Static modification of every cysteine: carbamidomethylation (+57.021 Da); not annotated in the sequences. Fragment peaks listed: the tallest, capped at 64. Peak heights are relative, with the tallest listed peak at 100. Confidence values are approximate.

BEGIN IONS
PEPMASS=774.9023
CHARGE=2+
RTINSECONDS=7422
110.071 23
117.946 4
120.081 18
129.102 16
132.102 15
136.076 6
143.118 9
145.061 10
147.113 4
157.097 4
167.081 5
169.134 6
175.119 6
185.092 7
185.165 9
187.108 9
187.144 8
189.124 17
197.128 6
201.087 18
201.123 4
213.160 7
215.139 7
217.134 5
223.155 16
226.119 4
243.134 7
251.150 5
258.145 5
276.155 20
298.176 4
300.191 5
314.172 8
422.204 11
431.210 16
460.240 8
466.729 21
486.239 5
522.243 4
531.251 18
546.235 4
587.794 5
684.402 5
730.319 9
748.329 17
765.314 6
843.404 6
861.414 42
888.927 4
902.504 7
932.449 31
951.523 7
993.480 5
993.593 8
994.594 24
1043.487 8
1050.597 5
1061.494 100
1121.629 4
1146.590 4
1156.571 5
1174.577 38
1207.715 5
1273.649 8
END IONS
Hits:
* KACADTTLAELVSGL 0.99
Molecular formula: C65H113N17O24S; Theoretical neutral mass: 1547.7865 Da; Explained intensity: 67%; Cleavages seen: 10 of 14; Termini: one end was not made by the enzyme; Order not fixed by the main ion series: K1-A4
Assignments: 132.102 [y1 +L], 189.124 [y2 +G], 276.155 [y3 +S], 431.210 [b4], 546.235 [b5 +D], 748.329 [b7 +TT], 861.414 [b8 +L], 932.449 [b9 +A], 466.729 [b9 2+], 1061.494 [b10 +E], 531.251 [b10 2+], 1174.577 [b11 +L], 587.794 [b11 2+], 1273.649 [b12 +V], 258.145 [y3-H2O], 730.319 [b7-H2O], 843.404 [b8-H2O], 422.204 [b8-H2O 2+], 1043.487 [b10-H2O], 522.243 [b10-H2O 2+], 1156.571 [b11-H2O], 1146.590 [a11], 145.061 [SG internal], 185.165 [LV-CO internal], 187.108 [VS internal], 187.144 [TL-CO internal], 197.128 [TL-H2O internal], 201.087 [AE internal], 213.160 [LV internal], 215.139 [TL internal], 243.134 [EL internal], 300.191 [LVS internal], 314.172 [LAE internal]

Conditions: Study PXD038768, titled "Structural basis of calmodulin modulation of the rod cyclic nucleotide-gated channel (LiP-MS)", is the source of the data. The material is from Bos taurus. Experimental condition: material: rod outer segment membranes. Protein cleavage by trypsin. Recorded with HCD fragmentation (instrument: Orbitrap Exploris 480).